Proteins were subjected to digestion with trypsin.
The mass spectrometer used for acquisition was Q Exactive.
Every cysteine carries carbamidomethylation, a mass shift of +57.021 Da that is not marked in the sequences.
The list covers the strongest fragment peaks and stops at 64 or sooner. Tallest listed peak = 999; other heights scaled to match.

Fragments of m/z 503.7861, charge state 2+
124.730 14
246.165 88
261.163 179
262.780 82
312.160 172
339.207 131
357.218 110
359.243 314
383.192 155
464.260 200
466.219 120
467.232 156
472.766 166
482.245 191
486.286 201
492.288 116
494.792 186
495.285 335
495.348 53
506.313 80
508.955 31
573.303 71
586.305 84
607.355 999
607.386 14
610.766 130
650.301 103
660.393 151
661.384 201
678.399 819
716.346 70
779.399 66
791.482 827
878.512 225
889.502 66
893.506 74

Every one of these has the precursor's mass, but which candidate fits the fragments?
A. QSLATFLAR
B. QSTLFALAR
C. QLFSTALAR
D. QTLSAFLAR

Answer: A
How many b and y ions match? 6 for A, 3 for B, 2 for C and 3 for D.

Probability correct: 99%
What each peak is: 359.243 y3, 506.313 y4, 607.355 y5, 678.399 y6, 791.482 y7, 878.512 y8, 660.393 y6-H2O, 312.160 b3-NH3, 383.192 b4-NH3, 494.792 precursor-H2O^2, 261.163 FL internal